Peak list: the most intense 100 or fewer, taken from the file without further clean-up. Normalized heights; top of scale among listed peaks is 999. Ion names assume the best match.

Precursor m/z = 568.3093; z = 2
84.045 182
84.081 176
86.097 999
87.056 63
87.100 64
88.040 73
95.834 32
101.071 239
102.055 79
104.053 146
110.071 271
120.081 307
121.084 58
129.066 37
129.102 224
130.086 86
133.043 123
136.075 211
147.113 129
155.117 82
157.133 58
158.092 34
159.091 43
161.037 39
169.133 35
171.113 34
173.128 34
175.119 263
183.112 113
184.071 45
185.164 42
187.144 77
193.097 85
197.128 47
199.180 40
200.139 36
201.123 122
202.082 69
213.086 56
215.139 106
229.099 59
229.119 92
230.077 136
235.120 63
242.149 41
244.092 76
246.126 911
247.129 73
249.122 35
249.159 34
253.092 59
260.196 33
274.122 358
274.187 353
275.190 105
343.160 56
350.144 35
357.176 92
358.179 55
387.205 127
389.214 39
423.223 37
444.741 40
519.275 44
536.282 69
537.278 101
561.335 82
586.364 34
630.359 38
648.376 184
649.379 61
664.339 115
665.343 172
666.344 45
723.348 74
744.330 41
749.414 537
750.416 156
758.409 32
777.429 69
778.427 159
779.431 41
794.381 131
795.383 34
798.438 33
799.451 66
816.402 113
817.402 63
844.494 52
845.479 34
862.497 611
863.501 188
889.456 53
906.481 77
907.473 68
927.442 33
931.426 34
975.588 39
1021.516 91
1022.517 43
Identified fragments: 175.12 (y1+ +R), 274.19 (y2+ +V), 561.34 (y5+ +SLS), 749.41 (y7+ +TS), 862.50 (y8+ +L), 975.59 (y9+ +L), 274.12 (b2+ +C[+57.0215]L), 387.21 (b3+ +L), 158.09 (y1-NH3+), 630.36 (y6-H2O+), 844.49 (y8-H2O+), 845.48 (y8-NH3+), 133.04 (a1+), 246.13 (a2+), 173.13 (internal-SL-CO), 183.11 (internal-SL-H2O), 187.14 (internal-LT-CO), 197.13 (internal-LT-H2O), 201.12 (internal-SL), 215.14 (internal-LT), 86.10 (imm. L/I), 87.10 (imm. L/I isotope), 247.13 (a2+ isotope), 275.19 (y2+ isotope), 750.42 (y7+ isotope), 863.50 (y8+ isotope)
Potential peptides:
  C[+57.0215]LLTSSLSVR, probability 0.99
PTMs: carbamidomethylation on C1 | Theoretical neutral mass: 1134.6067 Da | Precursor error: -2.3 ppm | Intensity explained: 48% | Cleavages seen: 6 of 9 | Taxon: Mus musculus | Observed mass: 1134.604 Da
Probable second peptide in the scan: NDIAWNFEK [z=2] - 147.11 (y1+), 230.08 (b2+), 343.16 (b3+), 423.22 (y3+), 723.35 (y5+), 794.38 (y6+)

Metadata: Source organism: Mus musculus. Sample details: material: whole brain; genotype: wild type (Grb2 fl/fl control). Enzyme: trypsin. Acquisition details: instrument Q Exactive Plus, fragmentation HCD.